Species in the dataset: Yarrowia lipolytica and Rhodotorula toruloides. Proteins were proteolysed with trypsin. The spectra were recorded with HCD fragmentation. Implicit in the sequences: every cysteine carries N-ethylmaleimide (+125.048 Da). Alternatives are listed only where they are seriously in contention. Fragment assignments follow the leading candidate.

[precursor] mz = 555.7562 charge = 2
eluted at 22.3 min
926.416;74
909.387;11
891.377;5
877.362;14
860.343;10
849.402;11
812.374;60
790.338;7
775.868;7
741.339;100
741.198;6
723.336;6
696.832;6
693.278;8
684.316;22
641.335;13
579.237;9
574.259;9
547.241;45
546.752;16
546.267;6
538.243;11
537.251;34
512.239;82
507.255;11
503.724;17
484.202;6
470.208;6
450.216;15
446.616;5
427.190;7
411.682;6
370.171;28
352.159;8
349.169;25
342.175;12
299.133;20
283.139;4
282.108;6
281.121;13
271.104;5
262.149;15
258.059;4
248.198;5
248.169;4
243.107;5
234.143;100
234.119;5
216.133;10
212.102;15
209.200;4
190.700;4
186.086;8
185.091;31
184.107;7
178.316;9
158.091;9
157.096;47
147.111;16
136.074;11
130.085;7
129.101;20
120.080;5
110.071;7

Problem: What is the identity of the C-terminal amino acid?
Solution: Lysine, written K.

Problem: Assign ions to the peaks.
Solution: y2 234.143, y7 741.339, y10^2+ 512.239, y9 926.416, y8 812.374, a2 157.096, parent-NH3^2+ 547.241, y5 537.251, b2 185.091, b4 370.171, y3 349.169, y6 684.316, b3 299.133, y1-H2O 129.101, y10-NH3^2+ 503.724, parent-H2O^2+ 546.752, y1 147.111, y4 450.216, internal-PN 212.102, b9 877.362, b3-H2O 281.121, a4 342.175, y9-NH3 909.387, y2-H2O 216.133, b9-NH3 860.343, internal-NA-CO 158.091, b6 574.259, internal-NA 186.086, b4-H2O 352.159, y1-NH3 130.085, b5 427.190, internal-PN-CO 184.107, b3-NH3 282.108, a6 546.267, immonium F 120.080, internal-NAG 243.107, internal-PNA 283.139

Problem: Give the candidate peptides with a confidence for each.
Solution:
- SPNAGFSTN(+0.98)SK, 99%

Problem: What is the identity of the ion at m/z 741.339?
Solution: The identity of the m/z 741.339 peak is y7: the last 7 residues (GFSTNSK), charge 1+.

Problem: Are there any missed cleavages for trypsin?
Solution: Missed cleavages: none.

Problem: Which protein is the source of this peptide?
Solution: Glycoside hydrolase superfamily (AAT19DRAFT_9135, A0A2T0AJ65, Rhodotorula toruloides), residues 456 to 466; number of other genes with the same peptide: 1.

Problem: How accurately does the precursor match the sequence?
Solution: Computed m/z 555.7567, giving -1.0 ppm error.